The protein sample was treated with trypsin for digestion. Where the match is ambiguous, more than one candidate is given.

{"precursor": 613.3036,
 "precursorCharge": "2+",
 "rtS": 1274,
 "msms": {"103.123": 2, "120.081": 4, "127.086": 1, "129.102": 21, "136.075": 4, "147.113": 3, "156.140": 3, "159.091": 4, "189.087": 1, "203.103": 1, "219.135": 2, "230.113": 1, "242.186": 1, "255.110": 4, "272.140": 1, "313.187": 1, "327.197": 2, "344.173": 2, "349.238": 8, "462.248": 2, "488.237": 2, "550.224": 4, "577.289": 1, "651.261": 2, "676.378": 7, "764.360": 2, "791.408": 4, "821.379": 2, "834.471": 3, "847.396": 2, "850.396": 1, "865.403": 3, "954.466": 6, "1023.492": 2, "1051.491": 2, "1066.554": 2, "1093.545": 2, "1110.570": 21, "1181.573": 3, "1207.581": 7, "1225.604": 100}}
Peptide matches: {"DRYDTITWR": "99%"}
Modified residues: none | Monoisotopic mass: 1224.5887 Da | Mass error: +3.2 ppm | Measured neutral mass: 1224.593 Da
Interpreted peaks: imm. Y (136.08), imm. W (159.09), b2-NH3 (255.11), b2 (272.14), y2-NH3 (344.17), y3 (462.25), b4 (550.22), b5 (651.26), y5 (676.38), b6 (764.36), y6 (791.41), b7-H2O (847.40), b7 (865.40), y7 (954.47), a8 (1023.49), b8 (1051.49), y8-NH3 (1093.55), y8 (1110.57), prec (1225.60)